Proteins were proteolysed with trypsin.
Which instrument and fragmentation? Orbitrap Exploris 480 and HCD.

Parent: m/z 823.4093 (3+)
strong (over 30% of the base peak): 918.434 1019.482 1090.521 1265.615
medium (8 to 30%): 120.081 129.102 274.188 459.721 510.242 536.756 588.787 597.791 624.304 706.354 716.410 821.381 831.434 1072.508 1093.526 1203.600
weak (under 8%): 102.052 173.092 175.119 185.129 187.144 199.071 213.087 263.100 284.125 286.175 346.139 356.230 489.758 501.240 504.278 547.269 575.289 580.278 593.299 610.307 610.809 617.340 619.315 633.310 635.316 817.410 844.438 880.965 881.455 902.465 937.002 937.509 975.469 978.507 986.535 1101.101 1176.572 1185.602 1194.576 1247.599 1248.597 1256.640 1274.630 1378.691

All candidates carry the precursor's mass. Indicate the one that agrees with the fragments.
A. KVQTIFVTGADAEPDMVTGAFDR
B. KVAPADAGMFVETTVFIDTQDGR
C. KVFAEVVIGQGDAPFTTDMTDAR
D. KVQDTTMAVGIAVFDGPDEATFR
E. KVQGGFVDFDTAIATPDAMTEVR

KVQGGFVDFDTAIATPDAMTEVR, listed as E. Matches (b and y ions) = 2 for A, 1 for B, 2 for C, 3 for D and 26 for E.

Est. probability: 0.99
Assigned peaks: 120.081 is imm F, 173.092 is int TA, 175.119 is y1+, 185.129 is int AI, 213.087 is int PD, 263.100 is int DF, 274.188 is y2+, 284.125 is int PDA, 286.175 is int TAI, 356.230 is b3+, 459.721 is y8++, 489.758 is b9++, 501.240 is y9-H2O++, 504.278 is y4+, 510.242 is y9++, 536.756 is y10-H2O++, 547.269 is b10++, 588.787 is b11-H2O++, 593.299 is y11-H2O++, 597.791 is b11++, 617.340 is b6+, 624.304 is b12-H2O++, 633.310 is b12++, 635.316 is y5+, 706.354 is y6+, 716.410 is b7+, 817.410 is parent-H2O+++, 821.381 is y7+, 831.434 is b8+, 918.434 is y8+, 978.507 is b9+, 1019.482 is y9+, 1072.508 is y10-H2O+, 1090.521 is y10+, 1093.526 is b10+, 1176.572 is b11-H2O+, 1185.602 is y11-H2O+, 1194.576 is b11+, 1203.600 is y11+, 1247.599 is b12-H2O+, 1248.597 is b12-NH3+, 1256.640 is y12-H2O+, 1265.615 is b12+, 1274.630 is y12+, 1378.691 is b13+